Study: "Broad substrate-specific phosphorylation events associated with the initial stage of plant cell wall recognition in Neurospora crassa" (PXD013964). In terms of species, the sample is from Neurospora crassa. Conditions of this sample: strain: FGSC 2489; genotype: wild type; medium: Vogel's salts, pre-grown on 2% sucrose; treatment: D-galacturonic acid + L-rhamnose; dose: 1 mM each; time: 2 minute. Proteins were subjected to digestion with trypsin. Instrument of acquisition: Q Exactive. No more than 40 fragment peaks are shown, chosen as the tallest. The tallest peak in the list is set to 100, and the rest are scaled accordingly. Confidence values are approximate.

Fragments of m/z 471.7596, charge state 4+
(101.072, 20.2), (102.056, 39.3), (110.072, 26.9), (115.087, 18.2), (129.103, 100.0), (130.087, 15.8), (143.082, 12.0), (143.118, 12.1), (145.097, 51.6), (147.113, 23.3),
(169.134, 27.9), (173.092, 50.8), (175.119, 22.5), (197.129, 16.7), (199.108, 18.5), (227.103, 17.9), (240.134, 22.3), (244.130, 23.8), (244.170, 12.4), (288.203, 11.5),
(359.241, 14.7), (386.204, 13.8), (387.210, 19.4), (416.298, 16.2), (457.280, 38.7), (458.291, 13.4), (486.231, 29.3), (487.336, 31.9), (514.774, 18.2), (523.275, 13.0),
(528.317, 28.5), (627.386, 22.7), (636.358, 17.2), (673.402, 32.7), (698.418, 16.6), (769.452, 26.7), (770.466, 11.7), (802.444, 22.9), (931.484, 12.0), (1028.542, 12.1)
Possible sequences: {"KTSQKPVSPEEGEALRK": "almost certain, 99%"}
Matched intensity: 40%
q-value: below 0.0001
Protein match: Rho-type GTPase (rho-1, Q7RXU8)
Position in protein: 134-150
Precursor neutral mass: 1883.009 Da
Order not fixed by the main ion series: K1-V7, G12-E13, L15-R16
Fragment matches: 147.113: y1, 416.298: y3, 487.336: y4, 244.170: y4²⁺, 673.402: y6, 802.444: y7, 931.484: y8, 1028.542: y9, 514.774: y9²⁺, 769.452: b7, 129.103: y1-H2O, 130.087: y1-NH3, 101.072: immonium Q, 102.056: immonium E